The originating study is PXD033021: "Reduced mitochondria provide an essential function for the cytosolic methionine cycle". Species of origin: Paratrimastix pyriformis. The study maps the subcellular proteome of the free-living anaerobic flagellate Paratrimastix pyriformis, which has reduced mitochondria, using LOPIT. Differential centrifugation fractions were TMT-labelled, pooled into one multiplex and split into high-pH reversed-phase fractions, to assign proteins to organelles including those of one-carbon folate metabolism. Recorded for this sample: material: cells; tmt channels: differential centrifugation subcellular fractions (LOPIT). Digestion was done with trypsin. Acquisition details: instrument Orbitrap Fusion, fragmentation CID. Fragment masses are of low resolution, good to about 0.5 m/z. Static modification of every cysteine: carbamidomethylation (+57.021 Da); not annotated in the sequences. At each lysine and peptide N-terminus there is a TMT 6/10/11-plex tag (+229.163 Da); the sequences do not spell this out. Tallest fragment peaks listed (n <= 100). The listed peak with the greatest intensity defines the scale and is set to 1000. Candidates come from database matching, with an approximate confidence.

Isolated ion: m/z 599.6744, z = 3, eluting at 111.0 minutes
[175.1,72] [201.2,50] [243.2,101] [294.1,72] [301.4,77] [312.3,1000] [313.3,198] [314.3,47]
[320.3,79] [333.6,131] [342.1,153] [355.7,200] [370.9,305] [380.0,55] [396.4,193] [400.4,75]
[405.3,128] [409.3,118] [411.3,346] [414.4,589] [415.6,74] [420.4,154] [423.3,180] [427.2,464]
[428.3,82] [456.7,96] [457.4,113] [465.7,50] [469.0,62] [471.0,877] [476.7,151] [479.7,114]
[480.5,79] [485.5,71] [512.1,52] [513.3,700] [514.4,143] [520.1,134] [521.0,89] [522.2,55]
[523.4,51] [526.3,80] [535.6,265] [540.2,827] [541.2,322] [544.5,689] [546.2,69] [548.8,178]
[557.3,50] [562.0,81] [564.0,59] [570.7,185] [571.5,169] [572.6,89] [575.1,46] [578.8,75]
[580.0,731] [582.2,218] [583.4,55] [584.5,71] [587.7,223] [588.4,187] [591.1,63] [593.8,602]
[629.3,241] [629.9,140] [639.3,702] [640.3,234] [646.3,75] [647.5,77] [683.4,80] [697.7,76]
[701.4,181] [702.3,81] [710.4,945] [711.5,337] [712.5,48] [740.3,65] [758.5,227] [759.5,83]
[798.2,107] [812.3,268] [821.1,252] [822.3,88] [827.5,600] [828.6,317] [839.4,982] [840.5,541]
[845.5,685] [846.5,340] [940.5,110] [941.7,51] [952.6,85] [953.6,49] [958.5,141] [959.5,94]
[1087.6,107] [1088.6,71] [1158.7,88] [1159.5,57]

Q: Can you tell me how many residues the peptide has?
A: Peptide length = 15 residues.

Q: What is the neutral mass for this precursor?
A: From (m/z − 1.00728) × 3 we get 1796.001 Da.

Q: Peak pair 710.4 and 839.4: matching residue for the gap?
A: Taking the difference yields 129.0, in agreement with glutamate (E), residue mass 129.0.

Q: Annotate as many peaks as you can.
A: 175.1 y1 +R; 312.3 y2 +H; 427.2 y3 +D; 540.2 y4 +L; 639.3 y5 +V; 320.3 y5^2; 710.4 y6 +A; 355.7 y6^2; 839.4 y7 +E; 420.4 y7^2; 952.6 y8 +I; 476.7 y8^2; 548.8 y10^2 +GS; 513.3 b3 +ALV; 701.4 b5 +ST; 758.5 b6 +G; 845.5 b7 +S; 423.3 b7^2; 958.5 b8 +I; 479.7 b8^2; 1087.6 b9 +E; 544.5 b9^2; 1158.7 b10 +A; 580.0 b10^2; 629.3 b11^2 +V; 812.3 b14^2 +LDH; 294.1 y2-H2O; 940.5 b8-H2O; 471.0 b8-H2O^2; 414.4 b7-H2O^2 or b2; 683.4 b5-H2O or y13-H2O^2; 593.8 prec-H2O^3; 428.3 y3+i; 514.4 b3+i; 541.2 y4+i; 640.3 y5+i; 702.3 b5+i; 711.5 y6+i; 759.5 b6+i; 840.5 y7+i; 846.5 b7+i; 941.7 b8-H2O+i; 953.6 y8+i; 959.5 b8+i; 1088.6 b9+i; 1159.5 b10+i

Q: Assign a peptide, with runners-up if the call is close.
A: ALVSTGSIEAVLDHR (99%)

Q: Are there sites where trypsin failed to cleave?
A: The peptide contains none.